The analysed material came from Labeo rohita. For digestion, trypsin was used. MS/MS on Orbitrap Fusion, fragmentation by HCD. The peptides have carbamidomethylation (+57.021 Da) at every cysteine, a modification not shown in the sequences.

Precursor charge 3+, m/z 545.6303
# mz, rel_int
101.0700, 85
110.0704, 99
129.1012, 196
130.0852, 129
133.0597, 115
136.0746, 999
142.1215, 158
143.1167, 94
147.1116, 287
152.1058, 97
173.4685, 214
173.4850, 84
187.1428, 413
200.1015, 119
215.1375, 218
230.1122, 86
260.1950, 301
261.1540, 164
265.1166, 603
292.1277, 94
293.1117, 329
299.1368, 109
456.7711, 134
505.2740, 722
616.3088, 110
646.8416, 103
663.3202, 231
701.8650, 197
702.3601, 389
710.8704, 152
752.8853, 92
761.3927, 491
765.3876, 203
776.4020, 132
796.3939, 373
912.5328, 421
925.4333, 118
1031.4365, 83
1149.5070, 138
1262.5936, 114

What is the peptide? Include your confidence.
1. LTQENHPEAELILK | 99%

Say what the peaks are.
147.1116 = y1, 260.1950 = y2, 187.1428 = y3++, 912.5328 = y8, 456.7711 = y8++, 646.8416 = y11++, 710.8704 = y12++, 761.3927 = y13++, 215.1375 = b2, 1149.5070 = b10, 1262.5936 = b11, 129.1012 = y1-H2O, 130.0852 = y1-NH3, 701.8650 = y12-H2O++, 702.3601 = y12-NH3++, 752.8853 = y13-NH3++, 101.0700 = imm. Q, 110.0704 = imm. H

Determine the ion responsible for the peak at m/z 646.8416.
At m/z 646.8416 the ion is y11++, which denotes the last 11 residues (ENHPEAELILK), charge 2+.

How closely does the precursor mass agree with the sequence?
Calculated m/z: 545.6298; error: +0.9 ppm.

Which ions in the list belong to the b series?
b2, b10 and b11.

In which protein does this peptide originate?
Spectrin alpha chain, non-erythrocytic 1 (ROHU_029382, A0A498LWN5), residues 215 to 228; it is shared, with other genes numbering 1.